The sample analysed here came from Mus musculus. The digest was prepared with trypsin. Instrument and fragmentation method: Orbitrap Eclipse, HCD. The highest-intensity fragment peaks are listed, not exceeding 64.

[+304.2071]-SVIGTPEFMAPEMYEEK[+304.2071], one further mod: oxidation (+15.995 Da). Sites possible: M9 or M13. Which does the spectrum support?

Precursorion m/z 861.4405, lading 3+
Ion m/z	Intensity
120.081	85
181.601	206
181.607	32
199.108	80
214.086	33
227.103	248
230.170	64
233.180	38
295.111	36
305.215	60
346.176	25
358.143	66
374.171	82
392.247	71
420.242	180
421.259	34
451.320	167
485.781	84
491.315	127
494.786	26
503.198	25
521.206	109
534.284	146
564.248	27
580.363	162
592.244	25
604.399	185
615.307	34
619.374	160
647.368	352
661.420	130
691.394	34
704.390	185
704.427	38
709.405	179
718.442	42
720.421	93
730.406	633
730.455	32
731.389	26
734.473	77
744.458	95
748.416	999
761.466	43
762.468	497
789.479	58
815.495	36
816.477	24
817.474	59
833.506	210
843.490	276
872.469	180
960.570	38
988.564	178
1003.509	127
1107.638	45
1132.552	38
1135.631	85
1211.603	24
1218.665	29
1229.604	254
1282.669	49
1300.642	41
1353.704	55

The site that agrees with y5 at 1003.509, y7 at 1229.604 and b10 at 1353.704 is M9 and not M13. M9 is the site: [+304.2071]-SVIGTPEFM[+15.9949]APEMYEEK[+304.2071].

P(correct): 99%
Peak identities:
b5	762.468
y7	1229.604
b3	604.399
y4	872.469
y3	709.405
b7	988.564
y1	451.320
y2	580.363
b4	661.420
b2	491.315
y5	1003.509
int PEFM[+15.9949]	521.206
b5-H2O	744.458
imm. F	120.081
b8	1135.631
int PEF	374.171
a5	734.473
b1	392.247
int PEM	358.143
intact tag	305.215
b10	1353.704
b9	1282.669
a8	1107.638
y8	1300.642
y6	1132.552
a7	960.570
y3-H2O	691.394
y7++	615.307
b9-CH4SO	1218.665
int PEFM[+15.9949]A	592.244
y7-H2O	1211.603